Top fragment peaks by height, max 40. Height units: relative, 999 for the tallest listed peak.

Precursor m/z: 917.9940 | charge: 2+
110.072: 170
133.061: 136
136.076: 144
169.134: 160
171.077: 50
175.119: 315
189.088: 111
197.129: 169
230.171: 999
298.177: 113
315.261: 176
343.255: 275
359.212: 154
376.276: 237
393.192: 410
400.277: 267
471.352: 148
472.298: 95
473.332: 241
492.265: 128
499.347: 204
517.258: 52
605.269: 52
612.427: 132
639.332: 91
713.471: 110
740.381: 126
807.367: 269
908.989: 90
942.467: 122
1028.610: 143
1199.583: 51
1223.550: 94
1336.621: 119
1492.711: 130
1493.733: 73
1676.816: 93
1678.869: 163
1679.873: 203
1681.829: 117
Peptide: (+229.16)-LGVLTVTDTTPDSMR [0.99]
Calculated mass: 1833.9709 Da; Error: +1.4 ppm; Bond coverage: 9 of 14; Neutral mass: 1833.973 Da
Peak identities:
* 175.119 = y1
* 393.192 = y3
* 605.269 = y5
* 807.367 = y7
* 1223.550 = y11
* 1336.621 = y12
* 1492.711 = y14
* 343.255 = b1
* 400.277 = b2
* 499.347 = b3
* 612.427 = b4
* 713.471 = b5
* 1028.610 = b8
* 315.261 = a1
* 471.352 = a3
* 908.989 = parent-H2O^2
* 230.171 = intact tag

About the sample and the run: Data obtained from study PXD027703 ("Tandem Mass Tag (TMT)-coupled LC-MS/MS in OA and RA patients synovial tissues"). Species of origin: Homo sapiens. Conditions of this sample: run type: fraction series; material: synovial tissue; mixed groups: rheumatoid arthritis pools and osteoarthritis pools; extract: high pH reversed-phase peptide fraction. For digestion, trypsin was used. Peptides were fragmented with HCD and the spectra were recorded on Q Exactive.